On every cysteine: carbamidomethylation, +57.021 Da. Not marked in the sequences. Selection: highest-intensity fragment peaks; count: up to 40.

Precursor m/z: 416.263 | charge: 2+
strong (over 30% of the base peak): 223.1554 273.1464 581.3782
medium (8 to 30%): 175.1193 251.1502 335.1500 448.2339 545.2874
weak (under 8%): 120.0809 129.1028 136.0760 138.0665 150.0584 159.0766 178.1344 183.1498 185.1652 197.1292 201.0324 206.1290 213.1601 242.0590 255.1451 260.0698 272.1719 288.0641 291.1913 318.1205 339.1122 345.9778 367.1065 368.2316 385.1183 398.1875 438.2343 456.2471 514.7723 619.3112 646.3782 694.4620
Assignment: HIPVLPR (confidence 85%)
Modifications: none; Formula: C39H66N12O8; Theoretical neutral mass: 830.5127 Da; Bond coverage: 4 of 6; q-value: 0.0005; Protein: DNA, SC005 (AO090005000254, Q2USX2)
Peak annotations: {"y1": 175.1193, "internal VL-CO": 185.1652, "internal PV": 197.1292, "internal VL": 213.1601, "a2": 223.1554, "b2": 251.1502, "y2-NH3": 255.1451, "y2": 272.1719, "y5(2+)": 291.1913, "y3-NH3": 368.2316, "y5": 581.3782, "y6": 694.4620}

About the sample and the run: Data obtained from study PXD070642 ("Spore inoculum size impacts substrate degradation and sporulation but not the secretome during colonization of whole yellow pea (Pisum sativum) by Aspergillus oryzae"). Organisms in this study: Lathyrus oleraceus and Aspergillus oryzae RIB40. Sample conditions: material: aqueous extract of colonized pea; time: 7 days; medium: whole yellow pea (solid-state fermentation). The proteins underwent trypsin digestion. Data were collected on Orbitrap Exploris 480.